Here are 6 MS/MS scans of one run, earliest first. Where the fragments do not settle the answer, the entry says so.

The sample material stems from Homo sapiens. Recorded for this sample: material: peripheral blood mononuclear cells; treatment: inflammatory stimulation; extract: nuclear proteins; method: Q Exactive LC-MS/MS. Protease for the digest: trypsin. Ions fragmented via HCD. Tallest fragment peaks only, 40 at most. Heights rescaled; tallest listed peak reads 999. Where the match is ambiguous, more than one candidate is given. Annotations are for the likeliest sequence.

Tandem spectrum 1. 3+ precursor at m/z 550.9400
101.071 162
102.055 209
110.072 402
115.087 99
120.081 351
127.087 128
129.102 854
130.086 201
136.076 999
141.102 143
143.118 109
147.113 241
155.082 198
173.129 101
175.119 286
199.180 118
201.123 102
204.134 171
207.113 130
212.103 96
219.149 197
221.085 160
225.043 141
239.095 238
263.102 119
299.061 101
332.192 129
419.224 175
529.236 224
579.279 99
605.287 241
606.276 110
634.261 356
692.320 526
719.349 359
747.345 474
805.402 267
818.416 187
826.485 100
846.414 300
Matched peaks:
147.113: y1
204.134: y2
332.192: y4
419.224: y5
605.287: y7
692.320: y8
805.402: y9
747.345: b6
846.414: b7
129.102: y1-H2O
130.086: y1-NH3
102.055: a1
What it could be: {"(ac)-SKDTC(cam)IVISGESGAGK": 0.99}
PTMs: acetylation on the N-terminus and carbamidomethylation on C5
Calculated monoisotopic mass: 1649.7931 Da
Mass error: +3.1 ppm
Source protein: Unconventional myosin-Id (MYO1D, O94832)

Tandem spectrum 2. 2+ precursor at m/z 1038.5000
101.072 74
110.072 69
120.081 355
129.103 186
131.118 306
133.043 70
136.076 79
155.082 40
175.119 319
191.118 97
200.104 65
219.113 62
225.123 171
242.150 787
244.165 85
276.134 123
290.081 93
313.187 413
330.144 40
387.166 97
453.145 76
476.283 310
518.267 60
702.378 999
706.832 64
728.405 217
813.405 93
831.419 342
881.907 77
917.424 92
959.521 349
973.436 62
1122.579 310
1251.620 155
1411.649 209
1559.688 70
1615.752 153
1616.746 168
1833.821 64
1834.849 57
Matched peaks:
175.119: y1
476.283: y4
702.378: y6
831.419: y7
959.521: y8
1122.579: y9
1251.620: y10
1411.649: y11
1615.752: y13
881.907: y14^2+
917.424: y15^2+
242.150: b2
313.187: b3
813.405: y7-H2O
225.123: b2-NH3
191.118: internal-AF-CO
200.104: internal-QA
219.113: internal-AF
276.134: internal-AFG
290.081: internal-C(cam)E
453.145: internal-C(cam)EY
101.072: Q immonium
120.081: F immonium
133.043: C(cam) immonium
136.076: Y immonium
1616.746: y13 iso1
What it could be: {"LQAFGFC(cam)EYKEPESTLR selected as M+1": 0.90}
PTMs: carbamidomethylation on C7
Calculated monoisotopic mass: 2073.9830 Da
Source protein: RNA-binding protein 25 (RBM25, P49756)

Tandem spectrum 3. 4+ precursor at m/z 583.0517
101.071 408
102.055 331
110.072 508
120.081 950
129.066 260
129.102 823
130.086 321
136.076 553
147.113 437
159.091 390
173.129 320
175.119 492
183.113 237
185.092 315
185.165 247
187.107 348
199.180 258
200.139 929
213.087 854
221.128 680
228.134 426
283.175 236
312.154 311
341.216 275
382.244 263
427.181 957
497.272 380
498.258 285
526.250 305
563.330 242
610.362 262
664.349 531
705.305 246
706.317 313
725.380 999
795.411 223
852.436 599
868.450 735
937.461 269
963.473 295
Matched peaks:
147.113: y1
795.411: y6
852.436: y7
283.175: b3
382.244: b4
497.272: b5
610.362: b6
725.380: b7
129.102: y1-H2O
130.086: y1-NH3
963.473: y8-NH3
183.113: b4-NH3^2+
312.154: internal-DVP
427.181: internal-DVPD
526.250: internal-PDVDV
101.071: Q immonium
110.072: H immonium
159.091: W immonium
What it could be: {"GPKVDIDVPDVDVQGPDWHLK": 0.65, "GPKVDIDVPDVN(deam)VQGPDWHLK": 0.20, "GPKVDIDVPDVNVQ(deam)GPDWHLK": 0.05}

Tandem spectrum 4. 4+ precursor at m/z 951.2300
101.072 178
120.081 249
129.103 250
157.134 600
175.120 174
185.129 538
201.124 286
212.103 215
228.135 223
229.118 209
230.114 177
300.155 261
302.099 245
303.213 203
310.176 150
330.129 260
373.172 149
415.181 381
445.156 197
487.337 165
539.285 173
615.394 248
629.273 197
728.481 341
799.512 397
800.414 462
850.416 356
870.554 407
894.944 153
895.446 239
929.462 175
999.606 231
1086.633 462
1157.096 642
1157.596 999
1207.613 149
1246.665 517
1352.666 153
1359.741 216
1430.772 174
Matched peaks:
303.213: y2
487.337: y4
615.394: y5
728.481: y6
799.512: y7
870.554: y8
999.606: y9
1086.633: y10
1246.665: y11
1359.741: y12
1430.772: y13
185.129: b2
300.155: b3
415.181: b4
629.273: b6
129.103: y1-H2O
157.134: a2
201.124: internal-DL-CO
228.135: internal-QV
229.118: internal-DL
302.099: internal-ADD
330.129: internal-DDV
445.156: internal-DDVD
101.072: Q immonium
What it could be: {"LADDVDLEQVANETHGHVGADLAALC(cam)SEAALQAIRK selected as M+1": 0.85}
PTMs: carbamidomethylation on C26
Calculated monoisotopic mass: 3799.8799 Da
Source protein: Transitional endoplasmic reticulum ATPase (VCP, P55072)

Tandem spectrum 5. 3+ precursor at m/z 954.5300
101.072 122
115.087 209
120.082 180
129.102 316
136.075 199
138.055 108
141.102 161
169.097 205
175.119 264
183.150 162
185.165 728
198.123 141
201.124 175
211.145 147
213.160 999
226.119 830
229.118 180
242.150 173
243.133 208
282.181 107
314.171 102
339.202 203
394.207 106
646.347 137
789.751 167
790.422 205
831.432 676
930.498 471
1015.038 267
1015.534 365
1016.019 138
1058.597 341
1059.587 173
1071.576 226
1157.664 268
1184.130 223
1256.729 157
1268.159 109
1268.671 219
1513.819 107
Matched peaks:
175.119: y1
646.347: y6
831.432: y8
930.498: y9
1058.597: y10
1157.664: y11
1256.729: y12
1015.038: y19^2+
1071.576: y20^2+
1184.130: y22^2+
213.160: b2
185.165: a2
141.102: internal-PA-CO
169.097: internal-PA
183.150: internal-LP-CO
198.123: internal-PQ-CO
201.124: internal-IS
211.145: internal-LP
226.119: internal-PQ
229.118: internal-EV
242.150: internal-QI
243.133: internal-EL
282.181: internal-LPA
314.171: internal-AEL
339.202: internal-PQI
394.207: internal-PAPQ
101.072: Q immonium
1015.534: y19^2+ iso1
What it could be: {"LVLPAPQISDAELQEVVKVGQASEIAR selected as M+1": 0.90}
PTMs: none
Calculated monoisotopic mass: 2859.5706 Da
Source protein: Cell division cycle 5-like protein (CDC5L, Q99459)

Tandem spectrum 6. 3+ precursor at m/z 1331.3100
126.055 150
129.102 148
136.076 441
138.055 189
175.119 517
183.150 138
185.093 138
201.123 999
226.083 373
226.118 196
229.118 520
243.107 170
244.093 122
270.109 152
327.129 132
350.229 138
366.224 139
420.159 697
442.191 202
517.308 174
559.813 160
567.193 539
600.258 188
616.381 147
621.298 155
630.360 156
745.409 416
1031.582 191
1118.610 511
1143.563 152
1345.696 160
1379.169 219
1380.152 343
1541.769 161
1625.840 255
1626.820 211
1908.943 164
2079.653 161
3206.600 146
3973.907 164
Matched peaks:
175.119: y1
517.308: y4
616.381: y5
745.409: y6
1031.582: y9
1118.610: y10
559.813: y10^2+
1143.563: y21^2+
1379.169: y25^2+
229.118: b2
600.258: b5
1908.943: b34^2+
1541.769: y28-NH3^2+
201.123: a2
226.083: internal-EN-H2O
243.107: internal-NQ
244.093: internal-EN
136.076: Y immonium
What it could be: {"DIENQYETQITQIEHEVSSSGQEVQSSAKEVTQLR selected as M+1": 0.85}
PTMs: none
Calculated monoisotopic mass: 3989.9090 Da
Source protein: Keratin, type I cytoskeletal 9 (KRT9, P35527)